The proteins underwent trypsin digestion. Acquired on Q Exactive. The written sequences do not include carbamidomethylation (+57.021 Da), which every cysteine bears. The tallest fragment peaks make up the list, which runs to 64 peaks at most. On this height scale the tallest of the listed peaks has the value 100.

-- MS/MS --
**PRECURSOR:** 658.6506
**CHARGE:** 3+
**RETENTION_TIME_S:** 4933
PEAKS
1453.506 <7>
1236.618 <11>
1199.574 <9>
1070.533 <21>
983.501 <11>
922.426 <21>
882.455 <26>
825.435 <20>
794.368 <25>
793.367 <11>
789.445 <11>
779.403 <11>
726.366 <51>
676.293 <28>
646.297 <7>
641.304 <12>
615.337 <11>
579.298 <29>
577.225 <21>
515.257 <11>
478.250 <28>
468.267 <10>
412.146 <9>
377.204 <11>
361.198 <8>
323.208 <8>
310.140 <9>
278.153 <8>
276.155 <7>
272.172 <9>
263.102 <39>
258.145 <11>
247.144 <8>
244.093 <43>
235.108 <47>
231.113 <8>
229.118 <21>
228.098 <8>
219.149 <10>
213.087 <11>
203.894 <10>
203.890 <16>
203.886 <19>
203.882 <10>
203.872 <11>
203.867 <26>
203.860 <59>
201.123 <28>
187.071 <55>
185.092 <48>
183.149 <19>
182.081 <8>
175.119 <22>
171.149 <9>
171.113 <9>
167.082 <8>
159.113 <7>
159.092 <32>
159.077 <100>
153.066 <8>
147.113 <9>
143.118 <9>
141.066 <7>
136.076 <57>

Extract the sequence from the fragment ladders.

Since the precursor at m/z 658.6506 has charge 3+, its neutral mass is 1972.930 Da.

y-ion ladder, read starting at the C-terminus, from H2O plus a proton (19.018):
y1 147.113: +128.095 = K
y2 276.155: +129.042 = E
y3 377.204: +101.049 = T
y4 478.250: +101.046 = T
y5 579.298: +101.048 = T
y6 726.366: +147.068 = F
y7 825.435: +99.069 = V
y8 882.455: +57.020 = G
y9 983.501: +101.046 = T
y10 1070.533: +87.032 = S
y11 1199.574: +129.041 = E
MH+ - last y ion: 774.36 = an unassigned stretch

Take a proton (1.007) as the start and read the b series from the N-terminus:
b ion 187.071: +186.064 = a gap (could be W, or A + D, or E + G, in either order)
b ion 244.093: +57.022 = G
b ion 577.225: +333.132 = a gap (could be F + W, or M(+15.99) + W, in either order)
b ion 676.293: +99.068 = V

The complement of y 1199.574 lies 99.08 from b 676.293: V

Together the steps give [186.064 Da]G[333.132 Da]VVESTGVFTTTEK, with each open stretch written as its mass.

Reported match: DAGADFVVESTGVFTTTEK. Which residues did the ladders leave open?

DA accounts for the 186.064 gap (calc. 186.064).
ADF accounts for the 333.132 gap (calc. 333.132).
Peptide mass: 1972.927 Da (calculated).

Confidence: 99%
Ion assignments: 147.113 (y_1+ +K), 276.155 (y_2+ +E), 377.204 (y_3+ +T), 478.250 (y_4+ +T), 579.298 (y_5+ +T), 726.366 (y_6+ +F), 825.435 (y_7+ +V), 882.455 (y_8+ +G), 983.501 (y_9+ +T), 1070.533 (y_10+ +S), 1199.574 (y_11+ +E), 187.071 (b_2+ +DA), 244.093 (b_3+ +G), 577.225 (b_6+ +ADF), 676.293 (b_7+ +V), 258.145 (y_2-H2O+), 231.113 (y_4-NH3++), 412.146 (b_5-H2O+), 159.077 (a_2+), 201.123 (VE-CO internal), 219.149 (FV-CO internal), 229.118 (VE internal), 235.108 (DF-CO internal), 247.144 (FV internal), 263.102 (DF internal)